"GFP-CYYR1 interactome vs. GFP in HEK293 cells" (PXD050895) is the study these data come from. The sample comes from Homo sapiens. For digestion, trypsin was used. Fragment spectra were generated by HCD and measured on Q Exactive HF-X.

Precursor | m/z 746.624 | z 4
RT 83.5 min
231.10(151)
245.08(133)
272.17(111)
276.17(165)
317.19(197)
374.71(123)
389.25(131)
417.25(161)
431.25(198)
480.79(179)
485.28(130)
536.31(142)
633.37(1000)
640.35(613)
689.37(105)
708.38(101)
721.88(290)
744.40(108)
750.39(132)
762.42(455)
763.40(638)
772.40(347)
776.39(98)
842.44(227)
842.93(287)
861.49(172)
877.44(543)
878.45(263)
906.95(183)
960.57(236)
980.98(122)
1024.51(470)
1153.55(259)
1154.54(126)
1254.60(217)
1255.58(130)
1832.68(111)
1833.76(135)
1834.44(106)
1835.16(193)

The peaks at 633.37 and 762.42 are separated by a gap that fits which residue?
Subtraction gives 129.05, which matches the residue mass of glutamate (E) (129.04).

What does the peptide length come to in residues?
Residue count: 24.

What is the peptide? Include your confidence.
LLNRHNIVFGDYTWTEFDEPFLTR (prob. 99%)

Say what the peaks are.
231.10 = internal TE, 245.08 = internal DE, 276.17 = y2+, 317.19 = y5++, 374.71 = b6++, 389.25 = y3+, 431.25 = b7++, 480.79 = b8++, 536.31 = y4+, 633.37 = y5+, 640.35 = b11++, 721.88 = b12++, 744.40 = y6-H2O+, 762.42 = y6+, 763.40 = b13-H2O++, 772.40 = b13++, 861.49 = b7+, 877.44 = y7+, 906.95 = b15-H2O++, 960.57 = b8+, 1024.51 = y8+, 1153.55 = y9+, 1254.60 = y10+

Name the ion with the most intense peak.
At m/z 633.37: y5+, corresponding to the last 5 residues (PFLTR), charge 1+.